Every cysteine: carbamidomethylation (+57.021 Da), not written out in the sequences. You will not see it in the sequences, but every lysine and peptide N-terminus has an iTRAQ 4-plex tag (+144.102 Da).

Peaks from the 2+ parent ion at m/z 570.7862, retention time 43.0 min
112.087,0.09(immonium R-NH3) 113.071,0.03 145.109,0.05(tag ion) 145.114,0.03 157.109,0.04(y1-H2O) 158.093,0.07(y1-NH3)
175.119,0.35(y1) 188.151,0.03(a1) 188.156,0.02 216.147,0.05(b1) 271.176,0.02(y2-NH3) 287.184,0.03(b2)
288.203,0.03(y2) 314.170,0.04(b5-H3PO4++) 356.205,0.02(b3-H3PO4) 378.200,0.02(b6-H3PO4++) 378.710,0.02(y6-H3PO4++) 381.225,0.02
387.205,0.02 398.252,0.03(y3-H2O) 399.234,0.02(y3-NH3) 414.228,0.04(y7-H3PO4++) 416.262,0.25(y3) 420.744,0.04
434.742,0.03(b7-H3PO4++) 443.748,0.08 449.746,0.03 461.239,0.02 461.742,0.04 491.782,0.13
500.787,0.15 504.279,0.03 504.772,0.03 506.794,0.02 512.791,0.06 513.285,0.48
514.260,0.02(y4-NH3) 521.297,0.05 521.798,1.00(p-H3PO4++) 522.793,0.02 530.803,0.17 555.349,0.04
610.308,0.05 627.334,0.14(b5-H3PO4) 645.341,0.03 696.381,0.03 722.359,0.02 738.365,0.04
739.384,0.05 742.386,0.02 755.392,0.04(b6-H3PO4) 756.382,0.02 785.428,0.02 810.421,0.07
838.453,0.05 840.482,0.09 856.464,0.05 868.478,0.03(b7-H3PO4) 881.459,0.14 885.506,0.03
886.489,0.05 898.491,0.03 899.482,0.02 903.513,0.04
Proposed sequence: AAS(ph)RDQLR, 99%
Modifications: phosphorylation on S3
Elemental formula: C40[13C]3H78N16[15N]O17P
Monoisotopic mass: 1139.5570 Da
Intensity explained: 51%
Cleavages seen: 5 of 7
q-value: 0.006
Protein match: Tight junction protein 2 (Tjp2, Q9Z0U1)
Species: Mus musculus
Precursor neutral mass: 1139.558 Da
Order taken from the database: S3-D5

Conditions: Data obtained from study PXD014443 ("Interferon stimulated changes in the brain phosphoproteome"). Sampled organism(s): Mus musculus. Sample conditions: material: primary astrocytes; extract: singly phosphorylated peptides; fraction: 2. Digestion protease: trypsin. Mass spectrometer: Q Exactive.